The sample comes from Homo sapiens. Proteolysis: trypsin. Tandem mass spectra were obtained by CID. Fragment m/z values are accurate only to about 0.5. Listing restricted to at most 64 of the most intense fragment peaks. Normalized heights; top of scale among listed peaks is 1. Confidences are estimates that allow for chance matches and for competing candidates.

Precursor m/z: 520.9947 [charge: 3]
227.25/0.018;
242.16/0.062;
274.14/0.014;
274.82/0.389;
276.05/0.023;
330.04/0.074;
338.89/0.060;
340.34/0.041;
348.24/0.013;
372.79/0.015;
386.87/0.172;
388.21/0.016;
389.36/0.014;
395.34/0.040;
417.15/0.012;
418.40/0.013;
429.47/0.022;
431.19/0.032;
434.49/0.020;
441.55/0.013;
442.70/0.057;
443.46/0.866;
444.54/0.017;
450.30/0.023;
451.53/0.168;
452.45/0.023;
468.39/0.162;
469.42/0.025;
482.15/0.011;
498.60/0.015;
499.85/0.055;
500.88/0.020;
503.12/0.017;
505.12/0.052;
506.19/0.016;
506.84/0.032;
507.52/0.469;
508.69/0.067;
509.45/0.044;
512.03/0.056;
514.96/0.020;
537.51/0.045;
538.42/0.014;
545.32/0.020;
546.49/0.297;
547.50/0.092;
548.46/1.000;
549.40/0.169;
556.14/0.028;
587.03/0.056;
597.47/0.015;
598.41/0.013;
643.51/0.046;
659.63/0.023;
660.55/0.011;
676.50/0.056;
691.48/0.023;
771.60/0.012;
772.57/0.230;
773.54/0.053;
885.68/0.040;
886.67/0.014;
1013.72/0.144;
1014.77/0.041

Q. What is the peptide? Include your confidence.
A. [TMTpro]-LQPELQPK[TMTpro] (confidence 99%)

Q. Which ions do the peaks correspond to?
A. 274.82 (y2++), 338.89 (y3++), 386.87 (b4++), 395.34 (y4++), 443.46 (b5++), 451.53 (y1 or y5-NH3++), 507.52 (b6++), 546.49 (b2), 547.50 (b2 13C), 548.46 (y2), 549.40 (y2 13C), 556.14 (b7++), 643.51 (b3), 676.50 (y3), 772.57 (b4), 773.54 (b4 13C), 885.68 (b5), 886.67 (b5 13C), 1013.72 (b6), 1014.77 (b6 13C)